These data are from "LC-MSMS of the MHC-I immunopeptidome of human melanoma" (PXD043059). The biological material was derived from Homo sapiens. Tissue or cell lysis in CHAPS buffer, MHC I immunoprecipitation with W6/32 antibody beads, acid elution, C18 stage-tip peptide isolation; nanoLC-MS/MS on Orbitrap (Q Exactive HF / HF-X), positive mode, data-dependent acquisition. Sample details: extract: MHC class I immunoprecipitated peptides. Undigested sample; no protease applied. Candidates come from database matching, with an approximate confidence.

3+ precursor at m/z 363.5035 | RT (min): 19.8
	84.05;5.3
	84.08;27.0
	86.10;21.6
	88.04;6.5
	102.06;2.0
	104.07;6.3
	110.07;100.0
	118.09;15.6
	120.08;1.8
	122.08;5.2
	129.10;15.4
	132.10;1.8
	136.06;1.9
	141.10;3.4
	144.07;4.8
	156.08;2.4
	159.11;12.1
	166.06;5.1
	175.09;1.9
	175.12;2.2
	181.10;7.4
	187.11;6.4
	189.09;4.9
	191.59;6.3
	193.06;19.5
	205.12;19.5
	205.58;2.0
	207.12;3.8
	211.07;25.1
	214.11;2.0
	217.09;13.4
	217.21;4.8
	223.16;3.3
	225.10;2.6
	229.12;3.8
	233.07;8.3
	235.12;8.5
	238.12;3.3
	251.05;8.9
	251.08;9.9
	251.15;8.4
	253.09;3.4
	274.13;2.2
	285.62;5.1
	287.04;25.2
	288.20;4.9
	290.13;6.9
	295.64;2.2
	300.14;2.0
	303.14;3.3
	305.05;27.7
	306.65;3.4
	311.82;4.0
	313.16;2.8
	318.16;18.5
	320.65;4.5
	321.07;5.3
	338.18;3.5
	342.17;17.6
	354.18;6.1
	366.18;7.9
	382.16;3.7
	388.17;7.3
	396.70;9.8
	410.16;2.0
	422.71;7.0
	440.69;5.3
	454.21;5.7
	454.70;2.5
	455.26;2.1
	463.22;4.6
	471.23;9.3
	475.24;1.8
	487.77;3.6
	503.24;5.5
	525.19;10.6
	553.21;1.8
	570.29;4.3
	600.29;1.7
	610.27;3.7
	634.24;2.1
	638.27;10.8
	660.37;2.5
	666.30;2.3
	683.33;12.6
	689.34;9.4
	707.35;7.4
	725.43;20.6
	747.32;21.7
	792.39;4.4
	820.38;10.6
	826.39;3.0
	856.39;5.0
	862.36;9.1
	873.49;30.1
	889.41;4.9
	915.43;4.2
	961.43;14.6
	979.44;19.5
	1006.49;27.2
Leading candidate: M[Oxidation]PHHDLHSV
P(correct): 99%
Other contenders: none
Monoisotopic mass: 1087.4869 Da; Precursor mass error: +1.6 ppm; Share of listed intensity explained: 37%; Neutral mass: 1087.489 Da
Identified fragments: 86.10 -> imm(L/I), 88.04 -> imm(D), 110.07 -> imm(H), 118.09 -> y1, 181.10 -> b2-CH4SO, 187.11 -> y2-H2O, 205.12 -> y2, 318.16 -> b3-CH4SO, 338.18 -> LHS internal, 342.17 -> y3, 354.18 -> y6++, 366.18 -> HDL internal, 382.16 -> b3, 422.71 -> y7++, 455.26 -> y4, 471.23 -> y8++, 503.24 -> HHDL internal, 570.29 -> y5, 600.29 -> PHHDL internal, 634.24 -> b5, 683.33 -> b6-CH4SO, 689.34 -> y6-H2O, 707.35 -> y6, 747.32 -> b6, 820.38 -> b7-CH4SO, 826.39 -> y7-H2O